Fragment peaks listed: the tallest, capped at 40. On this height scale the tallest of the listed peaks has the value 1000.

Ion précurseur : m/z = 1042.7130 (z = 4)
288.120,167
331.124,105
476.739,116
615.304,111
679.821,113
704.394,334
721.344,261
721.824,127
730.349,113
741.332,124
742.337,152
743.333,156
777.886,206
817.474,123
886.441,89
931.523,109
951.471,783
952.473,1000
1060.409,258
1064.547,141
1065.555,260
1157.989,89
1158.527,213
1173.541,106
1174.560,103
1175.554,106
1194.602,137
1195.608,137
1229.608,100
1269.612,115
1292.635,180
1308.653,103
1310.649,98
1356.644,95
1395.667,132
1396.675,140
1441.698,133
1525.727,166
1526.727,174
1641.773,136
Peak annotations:
ion	m/z
y6	704.394
y7	817.474
y8	931.523
y11	1292.635
y13	1526.727
y14	1641.773
y25^2	1441.698
b10	1060.409
b21^2	1157.989
Rank 1: SRDN[+0.9840]GPDGMEPEGVIESNWNEIVDSFDDMNLSESLLR - 75%
Measured neutral mass: 4166.823 Da

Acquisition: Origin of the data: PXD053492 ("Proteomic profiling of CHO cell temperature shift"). The sample analysed here came from Cricetulus griseus. The study asks how lowering culture temperature changes the proteome of a monoclonal antibody-producing CHO-K1 cell line. Shake-flask cultures were grown at 37 °C, and after 48 h some flasks were shifted to 31 °C while the others stayed at 37 °C. Cells were sampled for label-free LC-MS/MS proteomics. The sample: strain: CHO-K1 (monoclonal antibody producing); material: cells; medium: SFM-II; treatment: 37 °C (no shift). The sample was digested using trypsin. Run on Orbitrap Eclipse, fragmented with HCD.